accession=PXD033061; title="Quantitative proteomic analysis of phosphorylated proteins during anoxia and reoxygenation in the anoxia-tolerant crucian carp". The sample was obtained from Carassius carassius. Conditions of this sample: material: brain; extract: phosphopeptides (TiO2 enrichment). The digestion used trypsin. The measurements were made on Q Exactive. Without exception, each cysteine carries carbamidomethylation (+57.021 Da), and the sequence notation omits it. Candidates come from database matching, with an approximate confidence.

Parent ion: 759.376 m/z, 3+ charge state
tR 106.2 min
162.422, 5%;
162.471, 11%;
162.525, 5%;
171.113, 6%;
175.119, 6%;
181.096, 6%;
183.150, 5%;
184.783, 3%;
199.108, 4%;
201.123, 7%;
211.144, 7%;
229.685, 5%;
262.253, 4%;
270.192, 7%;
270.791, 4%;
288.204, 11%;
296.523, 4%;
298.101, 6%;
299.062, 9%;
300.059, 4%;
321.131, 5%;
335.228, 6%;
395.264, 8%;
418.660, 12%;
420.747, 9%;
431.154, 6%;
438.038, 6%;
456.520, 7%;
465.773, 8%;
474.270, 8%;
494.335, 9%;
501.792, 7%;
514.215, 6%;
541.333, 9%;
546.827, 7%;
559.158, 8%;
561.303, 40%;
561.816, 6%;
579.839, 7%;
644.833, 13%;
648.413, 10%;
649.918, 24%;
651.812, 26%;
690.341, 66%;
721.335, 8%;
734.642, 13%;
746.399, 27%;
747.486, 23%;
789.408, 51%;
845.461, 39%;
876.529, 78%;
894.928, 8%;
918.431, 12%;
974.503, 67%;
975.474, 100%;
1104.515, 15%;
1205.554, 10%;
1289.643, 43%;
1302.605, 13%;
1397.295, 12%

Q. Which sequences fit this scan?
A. RLPS(+79.97)IVVEPTEGEVESGELR (near certain, 99%)

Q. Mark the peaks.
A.
171.113  internal PT-CO
175.119  y1
181.096  internal PT-H2O
183.150  internal LP-CO
199.108  internal PT
211.144  internal LP
270.192  b2
288.204  y2
474.270  y4
514.215  internal PTEGE
561.303  y5
648.413  b6-H3PO4
651.812  y12^2
690.341  y6
746.399  b6
747.486  b7-H3PO4
789.408  y7
845.461  b7
876.529  b8-H3PO4
974.503  b8
975.474  y9
1104.515  y10
1205.554  y11
1302.605  y12

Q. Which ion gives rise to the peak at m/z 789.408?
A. The annotation at m/z 789.408 is y7, which stands for the last 7 residues (VESGELR), charge 1+.